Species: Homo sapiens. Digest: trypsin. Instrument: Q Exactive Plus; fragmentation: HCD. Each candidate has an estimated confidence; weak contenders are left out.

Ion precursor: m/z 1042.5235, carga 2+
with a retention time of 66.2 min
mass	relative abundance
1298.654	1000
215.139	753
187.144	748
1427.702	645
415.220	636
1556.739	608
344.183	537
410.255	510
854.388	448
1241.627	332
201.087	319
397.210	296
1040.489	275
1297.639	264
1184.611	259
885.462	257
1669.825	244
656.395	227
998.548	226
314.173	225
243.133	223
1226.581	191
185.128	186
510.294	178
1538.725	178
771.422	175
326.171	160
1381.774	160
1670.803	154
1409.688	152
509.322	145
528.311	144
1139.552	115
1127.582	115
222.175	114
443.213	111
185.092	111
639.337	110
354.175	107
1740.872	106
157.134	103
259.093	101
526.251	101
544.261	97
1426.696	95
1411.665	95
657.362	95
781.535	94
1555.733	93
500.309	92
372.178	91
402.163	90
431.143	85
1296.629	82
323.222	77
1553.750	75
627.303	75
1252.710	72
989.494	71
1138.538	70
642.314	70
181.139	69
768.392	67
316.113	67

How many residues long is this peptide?
Residues: 20.

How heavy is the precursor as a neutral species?
It comes to 2083.032 Da, via (m/z − 1.00728) × 2.

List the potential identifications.
TLEALEEGGGELNDFVSTAK(+4.03), probability 99%

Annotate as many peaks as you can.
{"157.134": "internal-AL-CO", "185.128": "internal-AL", "187.144": "a2", "201.087": "internal-EA", "215.139": "b2", "222.175": "y2", "243.133": "internal-LE", "259.093": "internal-EE", "314.173": "internal-LEA", "316.113": "internal-EEG", "323.222": "y3", "326.171": "b3-H2O", "344.183": "b3", "372.178": "internal-LEE", "397.210": "b4-H2O", "410.255": "y4", "415.220": "b4", "443.213": "internal-EALE", "509.322": "y5", "510.294": "b5-H2O", "639.337": "b6-H2O", "656.395": "y6", "771.422": "y7", "885.462": "y8", "998.548": "y9", "1127.582": "y10", "1184.611": "y11", "1241.627": "y12", "1298.654": "y13", "1409.688": "y14-H2O", "1427.702": "y14", "1538.725": "y15-H2O", "1556.739": "y15", "1669.825": "y16", "1740.872": "y17"}

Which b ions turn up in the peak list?
b2, b3 and b4.

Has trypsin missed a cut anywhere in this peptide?
Missed sites: 0.